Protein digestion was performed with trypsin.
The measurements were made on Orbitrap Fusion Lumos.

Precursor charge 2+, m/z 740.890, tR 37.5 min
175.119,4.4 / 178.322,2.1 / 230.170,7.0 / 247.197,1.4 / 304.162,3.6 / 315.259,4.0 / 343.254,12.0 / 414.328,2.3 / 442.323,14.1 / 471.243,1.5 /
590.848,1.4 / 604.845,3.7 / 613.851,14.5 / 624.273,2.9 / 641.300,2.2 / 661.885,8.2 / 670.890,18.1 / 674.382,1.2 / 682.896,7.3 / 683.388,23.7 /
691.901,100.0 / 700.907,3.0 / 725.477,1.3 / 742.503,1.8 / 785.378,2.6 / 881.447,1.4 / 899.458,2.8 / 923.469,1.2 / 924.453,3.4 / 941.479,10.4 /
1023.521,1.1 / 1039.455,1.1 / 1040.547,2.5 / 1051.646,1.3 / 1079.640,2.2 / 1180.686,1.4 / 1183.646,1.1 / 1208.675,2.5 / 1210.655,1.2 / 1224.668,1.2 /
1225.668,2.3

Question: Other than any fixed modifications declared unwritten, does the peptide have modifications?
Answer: Yes, a TMT 6/10/11-plex tag on the N-terminus and phosphorylation on S6.

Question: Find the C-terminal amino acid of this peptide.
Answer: R, arginine.

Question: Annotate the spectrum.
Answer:
| m/z | ion |
|---|---|
| 175.12 | y1 +R |
| 304.16 | y2 +E |
| 1039.46 | y8 |
| 343.25 | b1 +[TMT6plex]-L |
| 442.32 | b2 +V |
| 725.48 | b5 +PSV |
| 941.48 | y8-H3PO4 |
| 471.24 | y8-H3PO4++ |
| 1040.55 | y9-H3PO4 |
| 1079.64 | b8-H3PO4 |
| 1208.68 | b9-H3PO4 |
| 604.85 | b9-H3PO4++ |
| 315.26 | a1 |
| 414.33 | a2 |
| 691.90 | precursor-H3PO4++ |
| 230.17 | tag ion |

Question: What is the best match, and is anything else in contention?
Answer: [TMT6plex]-LVPSVS[Phospho]REER
Reliability: 0.95
Runners-up: nothing close

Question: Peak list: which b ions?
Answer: b1, b2 and b5.

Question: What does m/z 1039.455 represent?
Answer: Ion y8 is the peak at m/z 1039.455: the last 8 residues (PSVSREER), charge 1+.

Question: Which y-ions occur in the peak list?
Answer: y1, y2 and y8.